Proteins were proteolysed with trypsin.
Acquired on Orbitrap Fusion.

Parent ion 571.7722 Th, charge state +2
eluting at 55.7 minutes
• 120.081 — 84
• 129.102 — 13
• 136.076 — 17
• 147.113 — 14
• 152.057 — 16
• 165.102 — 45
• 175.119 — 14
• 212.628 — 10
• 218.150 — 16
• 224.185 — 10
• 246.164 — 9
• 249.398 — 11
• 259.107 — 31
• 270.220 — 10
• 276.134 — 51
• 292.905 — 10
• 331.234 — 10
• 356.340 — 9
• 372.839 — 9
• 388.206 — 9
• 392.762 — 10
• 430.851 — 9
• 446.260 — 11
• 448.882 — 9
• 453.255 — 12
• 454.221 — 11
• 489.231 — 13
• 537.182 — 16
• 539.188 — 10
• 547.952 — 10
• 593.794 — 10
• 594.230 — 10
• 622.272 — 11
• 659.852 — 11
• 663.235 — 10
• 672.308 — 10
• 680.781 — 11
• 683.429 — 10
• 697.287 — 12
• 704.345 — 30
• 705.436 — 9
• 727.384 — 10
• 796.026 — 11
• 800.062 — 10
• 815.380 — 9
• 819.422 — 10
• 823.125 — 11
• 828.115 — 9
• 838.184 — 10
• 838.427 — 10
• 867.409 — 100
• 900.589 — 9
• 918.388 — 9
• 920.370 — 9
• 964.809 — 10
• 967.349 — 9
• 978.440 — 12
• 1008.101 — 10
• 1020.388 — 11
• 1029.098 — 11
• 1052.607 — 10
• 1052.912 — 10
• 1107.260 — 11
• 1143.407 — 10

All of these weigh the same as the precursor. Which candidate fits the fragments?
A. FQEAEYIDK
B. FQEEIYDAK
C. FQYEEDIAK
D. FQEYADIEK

Option C: FQYEEDIAK. Matching the b and y ions to the spectrum gives 3 for A, 4 for B, 8 for C and 3 for D.

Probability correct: 99%
What each peak is: y1 (147.113) | y2 (218.150) | y3 (331.234) | y4 (446.260) | y6 (704.345) | y7 (867.409) | b2 (276.134) | b5 (697.287) | y1-H2O (129.102) | y8-H2O^2 (489.231) | b2-NH3 (259.107) | int YEED (537.182) | F immonium (120.081) | Y immonium (136.076)